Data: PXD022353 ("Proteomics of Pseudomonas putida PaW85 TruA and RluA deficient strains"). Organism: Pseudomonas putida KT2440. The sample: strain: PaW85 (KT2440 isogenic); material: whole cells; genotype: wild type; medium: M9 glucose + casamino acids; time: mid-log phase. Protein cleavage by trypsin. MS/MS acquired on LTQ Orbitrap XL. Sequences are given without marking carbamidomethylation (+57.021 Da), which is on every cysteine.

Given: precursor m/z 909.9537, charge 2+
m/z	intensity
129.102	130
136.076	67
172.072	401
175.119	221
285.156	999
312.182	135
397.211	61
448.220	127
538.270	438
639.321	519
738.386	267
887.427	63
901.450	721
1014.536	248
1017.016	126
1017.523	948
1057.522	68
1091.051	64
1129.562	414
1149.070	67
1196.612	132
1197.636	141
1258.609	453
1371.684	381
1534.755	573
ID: NGIYLEDLYVTPEHR (very high)
Modified residues: none
Calculated mass: 1817.8948 Da
Share of listed intensity explained: 77%
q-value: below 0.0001
Taxon: Pseudomonas putida
Precursor neutral mass: 1817.893 Da
Fragment annotation:
y1	175.119
y2	312.182
y4	538.270
y5	639.321
y6	738.386
y7	901.450
y8	1014.536
y9	1129.562
y10	1258.609
y11	1371.684
y12	1534.755
b2	172.072
b3	285.156
b4	448.220
imm. Y	136.076